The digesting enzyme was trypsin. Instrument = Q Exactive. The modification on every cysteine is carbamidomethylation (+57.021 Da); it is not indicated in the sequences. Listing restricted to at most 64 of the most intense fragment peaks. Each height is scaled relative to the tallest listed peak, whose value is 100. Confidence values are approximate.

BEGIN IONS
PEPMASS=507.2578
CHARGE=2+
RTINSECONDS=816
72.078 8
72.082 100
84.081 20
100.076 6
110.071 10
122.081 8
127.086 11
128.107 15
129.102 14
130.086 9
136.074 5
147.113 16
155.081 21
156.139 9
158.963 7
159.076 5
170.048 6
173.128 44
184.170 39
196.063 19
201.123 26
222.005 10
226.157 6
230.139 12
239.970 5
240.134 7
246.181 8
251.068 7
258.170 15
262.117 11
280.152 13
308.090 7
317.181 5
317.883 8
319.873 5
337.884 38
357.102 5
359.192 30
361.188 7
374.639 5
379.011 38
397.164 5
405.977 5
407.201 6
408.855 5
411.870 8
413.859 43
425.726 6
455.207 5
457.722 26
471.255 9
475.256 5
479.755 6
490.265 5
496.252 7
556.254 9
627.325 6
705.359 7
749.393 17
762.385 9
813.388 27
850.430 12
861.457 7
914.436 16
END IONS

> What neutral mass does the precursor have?
First m/z − 1.00728, then × 2: 1012.501 Da.

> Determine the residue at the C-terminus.
K, that is, lysine.

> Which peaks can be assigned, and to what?
147.113 -> y1 | 359.192 -> y3 | 496.252 -> y4 | 813.388 -> y7 | 407.201 -> y7²⁺ | 914.436 -> y8 | 457.722 -> y8²⁺ | 201.123 -> b2 | 129.102 -> y1-H2O | 130.086 -> y1-NH3 | 749.393 -> y7-CH4SO | 425.726 -> y8-CH4SO²⁺ | 240.134 -> b3-H2O | 173.128 -> a2 | 475.256 -> precursor-CH4SO²⁺ | 455.207 -> int. GM[Oxidation]LH | 72.082 -> V immonium | 84.081 -> K-NH3 immonium | 110.071 -> H immonium

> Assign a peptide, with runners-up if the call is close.
1. VTGM[Oxidation]LHPDK [very strong, 98%]

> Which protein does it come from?
Lipopolysaccharide-binding protein (Lbp, Q61805), residues 398 to 406.

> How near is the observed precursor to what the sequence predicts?
Against the calculated m/z of 507.2579, the error is -0.1 ppm.